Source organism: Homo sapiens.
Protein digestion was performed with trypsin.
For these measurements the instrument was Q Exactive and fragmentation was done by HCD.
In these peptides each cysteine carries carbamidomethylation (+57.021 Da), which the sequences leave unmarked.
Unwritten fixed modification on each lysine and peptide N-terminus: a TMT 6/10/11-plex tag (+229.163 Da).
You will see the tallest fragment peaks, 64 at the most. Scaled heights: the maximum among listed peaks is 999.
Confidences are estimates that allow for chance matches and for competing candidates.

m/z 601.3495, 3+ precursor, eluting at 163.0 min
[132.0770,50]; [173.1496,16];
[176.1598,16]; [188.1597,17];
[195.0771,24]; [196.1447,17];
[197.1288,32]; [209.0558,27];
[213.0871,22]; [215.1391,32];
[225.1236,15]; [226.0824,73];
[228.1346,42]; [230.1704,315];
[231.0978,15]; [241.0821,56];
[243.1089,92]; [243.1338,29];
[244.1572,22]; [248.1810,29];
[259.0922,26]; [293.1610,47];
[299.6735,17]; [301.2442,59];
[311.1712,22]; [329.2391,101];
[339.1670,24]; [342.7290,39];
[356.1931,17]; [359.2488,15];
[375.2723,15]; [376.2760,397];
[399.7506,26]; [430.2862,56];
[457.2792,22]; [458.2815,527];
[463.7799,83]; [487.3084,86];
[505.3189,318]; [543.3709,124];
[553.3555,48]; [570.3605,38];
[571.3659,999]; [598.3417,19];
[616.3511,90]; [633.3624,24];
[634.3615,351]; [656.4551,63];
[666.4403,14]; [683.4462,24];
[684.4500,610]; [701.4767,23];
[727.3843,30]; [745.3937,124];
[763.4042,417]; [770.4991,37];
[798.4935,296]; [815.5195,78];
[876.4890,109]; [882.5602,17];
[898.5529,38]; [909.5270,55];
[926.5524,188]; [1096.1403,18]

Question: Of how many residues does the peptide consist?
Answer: 11 residues long.

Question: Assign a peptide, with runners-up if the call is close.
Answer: VELLNQLEEEK
Probability correct: 99%

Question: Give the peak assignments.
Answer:
571.3659	b3
684.4500	b4
458.2815	b2
763.4042	y4
376.2760	y1
634.3615	y3
505.3189	y2
230.1704	cleaved tag
798.4935	b5
926.5524	b6
543.3709	a3
745.3937	y4-H2O
876.4890	y5
329.2391	b1
243.1089	internal NQ
616.3511	y3-H2O
487.3084	y2-H2O
656.4551	a4
301.2442	a1
241.0821	internal EE-H2O
430.2862	a2
909.5270	b6-NH3
553.3555	b3-H2O
228.1346	internal LN
898.5529	a6
770.4991	a5
215.1391	internal EL-CO
243.1338	internal EL
259.0922	internal EE
244.1572	y2-H2O++
356.1931	internal LNQ
231.0978	internal EE-CO
359.2488	y1-NH3
225.1236	internal EL-H2O
666.4403	b4-H2O

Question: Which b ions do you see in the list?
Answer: b1, b2, b3, b4, b5 and b6.